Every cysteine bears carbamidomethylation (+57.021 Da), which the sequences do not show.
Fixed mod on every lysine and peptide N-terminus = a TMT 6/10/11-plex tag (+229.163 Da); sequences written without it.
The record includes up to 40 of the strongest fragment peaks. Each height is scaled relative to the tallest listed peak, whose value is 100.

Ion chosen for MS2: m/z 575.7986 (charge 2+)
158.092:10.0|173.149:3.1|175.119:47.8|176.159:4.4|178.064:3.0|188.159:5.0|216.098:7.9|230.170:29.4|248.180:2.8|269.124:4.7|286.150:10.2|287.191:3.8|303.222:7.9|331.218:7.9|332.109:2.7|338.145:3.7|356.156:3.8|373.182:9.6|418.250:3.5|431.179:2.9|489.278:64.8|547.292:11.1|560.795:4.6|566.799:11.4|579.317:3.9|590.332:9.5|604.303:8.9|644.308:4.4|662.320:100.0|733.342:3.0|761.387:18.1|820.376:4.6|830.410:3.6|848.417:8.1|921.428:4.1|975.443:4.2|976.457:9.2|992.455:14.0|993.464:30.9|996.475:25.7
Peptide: TSEDVSQR (high)
Chemical formula: C43[13C]4H80N13[15N]O19 | Theoretical neutral mass: 1149.5829 Da | Mass error: -0.2 ppm | Matched intensity: 71% | Measured neutral mass: 1149.583 Da | Residues the ladder does not order: none
Peak assignments:
b4	662.320
y4	489.278
y1	175.119
whole tag	230.170
b5	761.387
b3	547.292
y2-NH3	286.150
y1-NH3	158.092
y3-NH3	373.182
y5	604.303
b6	848.417
b1	331.218
internal SQ	216.098
a1	303.222
y7	820.376
b4-H2O	644.308
b6-H2O	830.410
b2	418.250
y6	733.342
internal SEDV	431.179
internal SED	332.109

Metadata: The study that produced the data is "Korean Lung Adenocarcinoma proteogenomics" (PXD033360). The sample material stems from Homo sapiens. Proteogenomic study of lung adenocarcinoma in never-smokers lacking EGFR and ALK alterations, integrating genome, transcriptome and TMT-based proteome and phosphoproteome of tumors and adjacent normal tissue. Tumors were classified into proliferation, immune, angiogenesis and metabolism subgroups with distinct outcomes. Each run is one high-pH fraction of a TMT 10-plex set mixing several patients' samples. Sample conditions: material: lung tissue; clinical group: never-smoker lung adenocarcinoma without EGFR or ALK alteration; extract: tryptic peptides, high-pH reversed-phase fraction, global proteome; fraction: 3. Digestion: trypsin. Acquisition: HCD on Q Exactive.